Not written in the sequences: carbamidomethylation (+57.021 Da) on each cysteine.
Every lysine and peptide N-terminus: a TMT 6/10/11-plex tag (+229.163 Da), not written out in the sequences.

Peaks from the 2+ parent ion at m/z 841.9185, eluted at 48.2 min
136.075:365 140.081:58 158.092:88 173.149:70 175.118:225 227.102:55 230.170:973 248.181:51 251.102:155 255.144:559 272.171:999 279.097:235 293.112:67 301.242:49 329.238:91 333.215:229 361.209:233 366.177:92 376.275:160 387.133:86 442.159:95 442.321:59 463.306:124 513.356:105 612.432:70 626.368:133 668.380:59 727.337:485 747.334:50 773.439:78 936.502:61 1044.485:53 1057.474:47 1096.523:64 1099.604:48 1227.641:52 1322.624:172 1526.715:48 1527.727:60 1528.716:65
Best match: MPECYFYSK (high)
PTMs: only the fixed ones; Chemical formula: C72[13C]8H117N13[15N]2O20S2; Precursor error: -1.5 ppm
Labelled peaks:
136.075 365 imm. Y
140.081 58 ?
158.092 88 ?
173.149 70 ?
175.118 225 ?
227.102 55 ?
230.170 973 intact tag
248.181 51 ?
251.102 155 ?
255.144 559 ?
272.171 999 ?
279.097 235 ?
293.112 67 ?
301.242 49 ?
329.238 91 ?
333.215 229 a1
361.209 233 b1
366.177 92 ?
376.275 160 y1
387.133 86 int. PEC
442.159 95 ?
442.321 59 ?
463.306 124 y2
513.356 105 ?
612.432 70 ?
626.368 133 y3
668.380 59 ?
727.337 485 ?
747.334 50 b4
773.439 78 y4
936.502 61 y5
1044.485 53 ?
1057.474 47 b6
1096.523 64 y6
1099.604 48 ?
1227.641 52 ?
1322.624 172 y8
1526.715 48 ?
1527.727 60 ?
1528.716 65 ?

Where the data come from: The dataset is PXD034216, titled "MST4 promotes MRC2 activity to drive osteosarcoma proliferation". organism=Homo sapiens. Sample details: strain: SaOS-2; material: osteosarcoma cells; tmt mix: MST4 overexpression and empty vector control, three replicates each. Protease for the digest: trypsin. Acquired on Orbitrap Fusion with HCD.